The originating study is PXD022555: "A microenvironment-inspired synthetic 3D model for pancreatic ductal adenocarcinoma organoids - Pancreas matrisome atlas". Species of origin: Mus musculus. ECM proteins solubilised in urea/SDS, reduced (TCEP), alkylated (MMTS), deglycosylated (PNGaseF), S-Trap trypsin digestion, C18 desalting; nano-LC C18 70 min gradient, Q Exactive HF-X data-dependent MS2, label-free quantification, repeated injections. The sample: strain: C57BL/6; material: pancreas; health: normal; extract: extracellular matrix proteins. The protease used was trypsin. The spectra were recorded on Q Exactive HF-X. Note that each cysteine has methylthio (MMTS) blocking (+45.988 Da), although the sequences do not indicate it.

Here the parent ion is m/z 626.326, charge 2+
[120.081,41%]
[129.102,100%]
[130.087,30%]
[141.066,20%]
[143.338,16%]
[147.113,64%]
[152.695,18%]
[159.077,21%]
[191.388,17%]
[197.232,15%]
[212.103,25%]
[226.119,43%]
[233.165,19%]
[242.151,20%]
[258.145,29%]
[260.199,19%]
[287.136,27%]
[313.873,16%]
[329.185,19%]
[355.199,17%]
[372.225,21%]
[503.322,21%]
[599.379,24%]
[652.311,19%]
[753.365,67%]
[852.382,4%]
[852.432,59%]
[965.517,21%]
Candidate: ASAGLVTCGSVLK
Assignment confidence: confident
PTMs: only the fixed ones; Calculated mass: 1250.6363 Da; Backbone bonds with an ion: 8 of 12; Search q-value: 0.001
Peaks accounted for: y(1)-H2O+ (129.10) | y(7)+ (753.37) | y(1)+ (147.11) | y(8)+ (852.43) | y(1)-NH3+ (130.09) | b(4)+ (287.14) | b(3)-H2O+ (212.10) | y(9)+ (965.52) | y(5)+ (503.32) | b(2)+ (159.08) | b(2)-H2O+ (141.07) | int(AGL) (242.15) | y(6)+ (652.31) | y(2)+ (260.20) | int(SAGL) (329.19)